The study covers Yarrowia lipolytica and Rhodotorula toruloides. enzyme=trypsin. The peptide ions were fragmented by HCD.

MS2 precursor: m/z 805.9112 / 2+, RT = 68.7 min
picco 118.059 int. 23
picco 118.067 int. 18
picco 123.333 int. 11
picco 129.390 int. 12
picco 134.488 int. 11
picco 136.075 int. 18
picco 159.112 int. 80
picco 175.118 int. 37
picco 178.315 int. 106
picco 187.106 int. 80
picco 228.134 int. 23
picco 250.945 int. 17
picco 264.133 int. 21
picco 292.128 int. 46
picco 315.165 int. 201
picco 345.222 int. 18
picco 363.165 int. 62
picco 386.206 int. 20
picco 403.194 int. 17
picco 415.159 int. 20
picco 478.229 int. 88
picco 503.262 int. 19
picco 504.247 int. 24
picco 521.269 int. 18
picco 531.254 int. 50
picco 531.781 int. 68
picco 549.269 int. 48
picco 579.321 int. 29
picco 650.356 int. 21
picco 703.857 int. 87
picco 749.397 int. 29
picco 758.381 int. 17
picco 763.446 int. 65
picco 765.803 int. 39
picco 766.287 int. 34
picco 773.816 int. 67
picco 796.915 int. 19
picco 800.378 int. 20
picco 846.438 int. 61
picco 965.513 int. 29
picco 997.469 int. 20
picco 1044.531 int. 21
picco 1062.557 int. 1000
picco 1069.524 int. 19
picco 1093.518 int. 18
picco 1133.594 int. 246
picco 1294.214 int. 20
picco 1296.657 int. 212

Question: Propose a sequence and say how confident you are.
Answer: SVQYAPSDLAFSGLR (near certain)

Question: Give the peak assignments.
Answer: [(175.118, "y1"), (345.222, "y3"), (579.321, "y5"), (650.356, "y6"), (763.446, "y7"), (965.513, "y9"), (1062.557, "y10"), (531.781, "y10^2"), (1133.594, "y11"), (1296.657, "y12"), (187.106, "b2"), (315.165, "b3"), (478.229, "b4"), (549.269, "b5"), (1044.531, "y10-H2O"), (703.857, "y13-H2O^2"), (531.254, "b5-H2O"), (159.112, "a2"), (521.269, "a5"), (796.915, "precursor-H2O^2"), (228.134, "VQ internal"), (264.133, "QY-CO internal"), (292.128, "QY internal"), (363.165, "QYA internal"), (136.075, "imm Y")]

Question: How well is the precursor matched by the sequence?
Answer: Theoretical m/z 805.9123; mass error -1.3 ppm.

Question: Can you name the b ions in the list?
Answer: b2, b3, b4 and b5.

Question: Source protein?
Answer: FAD-binding domain-containing protein (AAT19DRAFT_13566, A0A2T0ABW9, Rhodotorula toruloides), residues 70 to 84; the same sequence is also encoded elsewhere (other genes: 1).

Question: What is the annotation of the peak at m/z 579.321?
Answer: The peak at m/z 579.321 is assigned to y5, which represents the last 5 residues (FSGLR), charge 1+.